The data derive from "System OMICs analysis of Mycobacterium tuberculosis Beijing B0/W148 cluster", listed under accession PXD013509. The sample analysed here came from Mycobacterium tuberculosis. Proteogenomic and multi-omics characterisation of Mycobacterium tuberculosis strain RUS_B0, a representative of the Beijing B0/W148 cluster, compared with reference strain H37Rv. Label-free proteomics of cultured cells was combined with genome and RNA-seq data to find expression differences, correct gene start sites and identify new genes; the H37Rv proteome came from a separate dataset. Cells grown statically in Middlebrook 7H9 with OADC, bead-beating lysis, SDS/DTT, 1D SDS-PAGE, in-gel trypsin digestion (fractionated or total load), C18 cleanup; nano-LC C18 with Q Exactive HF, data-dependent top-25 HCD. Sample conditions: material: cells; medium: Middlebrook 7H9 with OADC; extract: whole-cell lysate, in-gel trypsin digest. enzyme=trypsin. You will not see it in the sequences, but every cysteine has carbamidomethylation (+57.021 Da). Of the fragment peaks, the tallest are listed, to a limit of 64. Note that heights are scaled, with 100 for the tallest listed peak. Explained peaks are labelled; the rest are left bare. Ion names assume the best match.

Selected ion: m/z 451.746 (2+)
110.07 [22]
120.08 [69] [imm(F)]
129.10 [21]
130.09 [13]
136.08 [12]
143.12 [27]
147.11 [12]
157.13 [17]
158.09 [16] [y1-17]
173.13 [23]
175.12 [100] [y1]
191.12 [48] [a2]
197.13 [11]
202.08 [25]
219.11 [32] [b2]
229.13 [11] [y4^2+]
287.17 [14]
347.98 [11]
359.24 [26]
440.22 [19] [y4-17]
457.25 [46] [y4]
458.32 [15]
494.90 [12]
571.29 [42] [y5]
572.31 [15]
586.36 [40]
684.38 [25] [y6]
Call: AFINPANR
Estimated probability: 0.99
Alternative assignments: none
Theoretical neutral mass: 901.4770 Da; Intensity explained: 56%; Precursor neutral mass: 901.477 Da